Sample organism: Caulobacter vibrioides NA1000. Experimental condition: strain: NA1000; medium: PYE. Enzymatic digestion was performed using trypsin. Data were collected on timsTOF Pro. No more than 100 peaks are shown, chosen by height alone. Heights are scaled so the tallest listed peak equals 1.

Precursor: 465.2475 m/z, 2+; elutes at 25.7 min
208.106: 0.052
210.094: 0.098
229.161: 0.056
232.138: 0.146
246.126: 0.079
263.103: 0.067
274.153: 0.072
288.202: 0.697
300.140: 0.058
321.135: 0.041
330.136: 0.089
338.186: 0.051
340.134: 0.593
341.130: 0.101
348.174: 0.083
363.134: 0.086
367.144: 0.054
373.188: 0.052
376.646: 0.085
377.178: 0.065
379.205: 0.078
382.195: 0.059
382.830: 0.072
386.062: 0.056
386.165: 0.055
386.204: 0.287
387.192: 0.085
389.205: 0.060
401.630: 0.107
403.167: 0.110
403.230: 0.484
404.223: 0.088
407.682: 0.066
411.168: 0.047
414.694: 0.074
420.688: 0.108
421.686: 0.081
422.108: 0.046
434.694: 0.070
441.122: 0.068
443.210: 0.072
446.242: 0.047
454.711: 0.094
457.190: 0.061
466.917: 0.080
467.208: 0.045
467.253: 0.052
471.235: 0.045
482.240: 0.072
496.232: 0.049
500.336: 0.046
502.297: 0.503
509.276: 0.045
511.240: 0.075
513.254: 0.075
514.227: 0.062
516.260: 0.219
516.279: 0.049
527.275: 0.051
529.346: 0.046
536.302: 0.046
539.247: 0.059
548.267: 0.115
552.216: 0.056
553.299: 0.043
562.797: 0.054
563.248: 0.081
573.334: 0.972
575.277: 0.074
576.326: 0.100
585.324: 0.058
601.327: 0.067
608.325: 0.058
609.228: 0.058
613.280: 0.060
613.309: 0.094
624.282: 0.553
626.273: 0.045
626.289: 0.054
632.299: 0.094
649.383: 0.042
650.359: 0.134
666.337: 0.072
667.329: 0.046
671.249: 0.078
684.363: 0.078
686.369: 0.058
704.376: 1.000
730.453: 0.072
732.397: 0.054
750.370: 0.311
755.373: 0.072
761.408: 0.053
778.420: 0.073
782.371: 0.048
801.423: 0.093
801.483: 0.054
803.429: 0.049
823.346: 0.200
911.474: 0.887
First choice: QPMAVDLR
Estimated probability: 0.99
Mods: none
Molecular formula: C39H68N12O12S
Monoisotopic mass: 928.4800 Da
Mass error: +0.4 ppm
Matched intensity: 43%
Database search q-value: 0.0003
Species: Caulobacter vibrioides
Residues whose order the peaks leave open: none
Assigned peaks: [(208.11, "b2-H2O"), (288.20, "y2"), (300.14, "internal-PMA"), (340.13, "b3-NH3"), (386.20, "y3-NH3"), (403.23, "y3"), (411.17, "b4-NH3"), (502.30, "y4"), (573.33, "y5"), (624.28, "b6-H2O"), (686.37, "y6-H2O"), (704.38, "y6"), (755.37, "b7"), (801.42, "y7")]